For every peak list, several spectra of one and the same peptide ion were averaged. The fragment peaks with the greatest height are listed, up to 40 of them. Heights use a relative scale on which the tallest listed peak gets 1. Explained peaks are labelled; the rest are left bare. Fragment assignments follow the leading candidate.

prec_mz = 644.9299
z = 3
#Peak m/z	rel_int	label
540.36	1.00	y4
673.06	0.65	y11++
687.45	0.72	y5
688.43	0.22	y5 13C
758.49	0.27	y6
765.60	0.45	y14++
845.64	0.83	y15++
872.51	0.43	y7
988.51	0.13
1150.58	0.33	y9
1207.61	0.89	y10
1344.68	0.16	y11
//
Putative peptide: NEC(cam)GGAHGYDNAFFSMR 0.99
Matched intensity: 98%; Order not fixed by the main ion series: N1-E2, G4-A6, Y9-D10, F14-R17

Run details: Sample from Zea mays. Acquired with HCD fragmentation. Low-resolution MS/MS; allow 0.5 m/z on fragment masses.